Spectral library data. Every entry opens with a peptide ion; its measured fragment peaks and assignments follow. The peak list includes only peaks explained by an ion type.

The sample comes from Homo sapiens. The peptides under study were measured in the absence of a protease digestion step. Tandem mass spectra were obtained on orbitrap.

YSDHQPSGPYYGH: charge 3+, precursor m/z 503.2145
• 110.072 : 53 imm(H)
• 136.076 : 100 imm(Y)
• 156.077 : 44 y1
• 318.643 : 16 y5²⁺
• 340.126 : 11 int SDH
• 376.162 : 24 y3
• 468.186 : 20 int SDHQ
• 539.227 : 19 y4
• 631.249 : 19 b5
• 636.277 : 13 y5
• 693.300 : 14 y6
• 877.385 : 17 y8
Certainty: near certain, 99%

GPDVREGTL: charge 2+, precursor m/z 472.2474
• 72.081 : 22 imm(V)
• 74.061 : 11 imm(T)
• 86.097 : 65 imm(L/I)
• 127.087 : 100 a2
• 132.102 : 39 y1
• 155.082 : 39 b2
• 185.092 : 5 int PD-CO
• 213.088 : 15 int PD
• 215.140 : 5 y2-H2O
• 233.150 : 13 y2
• 270.109 : 37 b3
• 272.161 : 6 y3-H2O
• 341.186 : 10 a4
• 369.181 : 6 b4
• 434.732 : 11 y8-H2O²⁺
• 443.735 : 40 y8²⁺
• 463.242 : 6 p-H2O²⁺
• 525.279 : 14 b5
• 575.317 : 42 y5
• 654.324 : 5 b6
• 656.370 : 5 y6-H2O
• 674.385 : 42 y6
• 771.398 : 5 y7-H2O
• 789.409 : 37 y7
Certainty: near certain, 99%

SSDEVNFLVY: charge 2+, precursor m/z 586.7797
• 86.097 : 67 imm(L/I)
• 102.056 : 5 imm(E)
• 120.081 : 30 imm(F)
• 136.076 : 64 imm(Y)
• 147.077 : 7 a2
• 175.072 : 6 b2
• 182.082 : 100 y1
• 185.166 : 10 int LV-CO
• 213.161 : 8 int LV
• 233.167 : 5 int FL-CO
• 234.126 : 5 int NF-CO
• 245.078 : 6 int DE
• 261.161 : 8 int FL
• 262.119 : 13 int NF
• 272.088 : 6 b3-H2O
• 281.151 : 23 y2
• 332.110 : 8 int SDE
• 344.148 : 7 int DEV
• 361.189 : 9 int VNF
• 375.204 : 23 int NFL
• 419.142 : 10 b4
• 474.273 : 6 int VNFL
• 500.199 : 5 b5-H2O
• 518.209 : 9 b5
• 615.222 : 7 b6-NH3
• 632.254 : 10 b6
• 761.313 : 6 b7-H2O
• 762.297 : 6 b7-NH3
• 779.325 : 27 b7
Certainty: near certain, 99%